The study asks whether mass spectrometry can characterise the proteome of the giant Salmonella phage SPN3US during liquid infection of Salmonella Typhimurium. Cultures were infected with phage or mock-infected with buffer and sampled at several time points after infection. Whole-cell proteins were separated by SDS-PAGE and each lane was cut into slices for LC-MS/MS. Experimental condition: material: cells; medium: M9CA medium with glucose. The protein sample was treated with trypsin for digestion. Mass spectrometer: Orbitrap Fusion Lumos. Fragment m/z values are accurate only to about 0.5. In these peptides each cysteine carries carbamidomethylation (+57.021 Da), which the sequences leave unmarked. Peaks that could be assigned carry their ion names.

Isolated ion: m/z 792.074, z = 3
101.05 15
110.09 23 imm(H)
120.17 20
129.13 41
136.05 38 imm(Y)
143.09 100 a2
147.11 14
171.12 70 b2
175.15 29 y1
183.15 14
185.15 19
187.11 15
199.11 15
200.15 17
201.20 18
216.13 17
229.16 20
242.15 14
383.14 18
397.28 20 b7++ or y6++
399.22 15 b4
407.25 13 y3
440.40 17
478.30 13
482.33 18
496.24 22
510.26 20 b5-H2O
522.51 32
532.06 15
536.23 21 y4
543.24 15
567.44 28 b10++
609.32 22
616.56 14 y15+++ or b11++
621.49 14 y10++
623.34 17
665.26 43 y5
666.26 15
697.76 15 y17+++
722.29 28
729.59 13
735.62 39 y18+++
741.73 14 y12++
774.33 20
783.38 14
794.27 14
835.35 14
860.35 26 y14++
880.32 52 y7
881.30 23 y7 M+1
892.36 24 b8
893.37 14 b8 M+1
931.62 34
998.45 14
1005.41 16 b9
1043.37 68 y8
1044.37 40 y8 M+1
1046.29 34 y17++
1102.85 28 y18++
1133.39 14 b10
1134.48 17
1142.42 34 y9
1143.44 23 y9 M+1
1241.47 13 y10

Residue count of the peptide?
20 amino acid residues.

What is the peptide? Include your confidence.
- AVIDEQHVLQVVYSKEEMTR (confidence 99%)

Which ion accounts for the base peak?
The signal at m/z 143.09 corresponds to a2, namely the first 2 residues (AV), charge 1+, minus CO.

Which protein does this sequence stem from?
Uncharacterized protein (SPN3US_0108, G5DEK1), residues 27 to 46.

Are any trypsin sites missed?
n = 1; after K15.